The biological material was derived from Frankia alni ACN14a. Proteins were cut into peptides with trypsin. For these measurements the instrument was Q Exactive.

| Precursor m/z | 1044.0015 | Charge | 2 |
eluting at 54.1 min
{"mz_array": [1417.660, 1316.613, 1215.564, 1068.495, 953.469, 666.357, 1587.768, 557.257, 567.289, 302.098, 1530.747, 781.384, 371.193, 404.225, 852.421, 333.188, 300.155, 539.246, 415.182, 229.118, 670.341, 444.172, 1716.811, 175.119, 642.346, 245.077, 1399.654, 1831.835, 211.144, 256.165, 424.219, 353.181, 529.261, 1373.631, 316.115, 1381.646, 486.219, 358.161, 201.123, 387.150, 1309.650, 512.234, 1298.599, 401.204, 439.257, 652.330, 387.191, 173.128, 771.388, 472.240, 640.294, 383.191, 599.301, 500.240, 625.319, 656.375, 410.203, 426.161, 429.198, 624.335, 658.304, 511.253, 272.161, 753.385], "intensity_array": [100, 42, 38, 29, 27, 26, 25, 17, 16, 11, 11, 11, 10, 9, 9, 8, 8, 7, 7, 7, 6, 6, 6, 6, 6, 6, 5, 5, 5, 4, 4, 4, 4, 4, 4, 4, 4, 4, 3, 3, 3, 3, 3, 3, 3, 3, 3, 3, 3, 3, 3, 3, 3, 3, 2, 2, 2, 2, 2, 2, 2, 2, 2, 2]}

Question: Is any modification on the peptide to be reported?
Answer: No reportable modification.

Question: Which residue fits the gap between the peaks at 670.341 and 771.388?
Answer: Gap: 101.047 | Match: threonine (T) | Residue mass: 101.048

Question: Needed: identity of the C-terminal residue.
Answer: R, arginine.

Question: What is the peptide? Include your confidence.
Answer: AALDEGITTFDTADVYAGTR (99%)

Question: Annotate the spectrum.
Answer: y1 at 175.12; int LD-CO at 201.12; int LD at 229.12; int DE at 245.08; b3 at 256.17; int GIT at 272.16; int ALD at 300.16; int DEG at 302.10; y3 at 333.19; b4-H2O at 353.18; int LDE at 358.16; b4 at 371.19; int EGIT at 401.20; y4 at 404.23; int LDEG at 415.18; int ALDE at 429.20; a5 at 472.24; b5 at 500.24; a6 at 529.26; b6-H2O at 539.25; b6 at 557.26; y5 at 567.29; a7 at 642.35; b7-H2O at 652.33; y6 at 666.36; b7 at 670.34; b8-H2O at 753.39; b8 at 771.39; y7 at 781.38; y8 at 852.42; y9 at 953.47; y10 at 1068.50; y11 at 1215.56; y12-H2O at 1298.60; y12 at 1316.61; y13-H2O at 1399.65; y13 at 1417.66; y14 at 1530.75; y15 at 1587.77; y16 at 1716.81; y17 at 1831.84